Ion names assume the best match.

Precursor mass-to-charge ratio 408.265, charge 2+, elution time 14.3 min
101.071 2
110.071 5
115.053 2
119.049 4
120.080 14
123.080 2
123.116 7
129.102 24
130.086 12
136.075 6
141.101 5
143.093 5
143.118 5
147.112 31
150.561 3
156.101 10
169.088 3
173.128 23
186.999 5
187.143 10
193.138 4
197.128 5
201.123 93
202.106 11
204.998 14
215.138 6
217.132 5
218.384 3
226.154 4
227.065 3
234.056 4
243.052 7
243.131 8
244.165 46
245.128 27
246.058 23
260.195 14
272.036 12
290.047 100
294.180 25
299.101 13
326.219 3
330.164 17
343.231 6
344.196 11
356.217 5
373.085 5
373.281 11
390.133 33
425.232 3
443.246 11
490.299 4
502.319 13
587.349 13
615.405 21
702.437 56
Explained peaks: 147.11 y1, 260.20 y2, 373.28 y3, 615.41 y5, 702.44 y6, 201.12 b2, 330.16 b3, 443.25 b4, 129.10 y1-H2O, 130.09 y1-NH3, 173.13 a2, 356.22 int(T[Formyl]LL)
Proposed sequence: LST[Formyl]LLLK
Conf.: toss-up
Alternatives: VTLELLK (long shot); ISIELLK (long shot)
Neutral mass: 814.515 Da

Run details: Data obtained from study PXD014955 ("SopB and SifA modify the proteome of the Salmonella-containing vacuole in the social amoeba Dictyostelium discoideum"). Species in the dataset: Dictyostelium discoideum and Salmonella enterica subsp. enterica serovar Typhimurium str. 14028S. Conditions of this sample: fraction: gel slice 1. For digestion, trypsin was used. Acquisition: HCD on Q Exactive.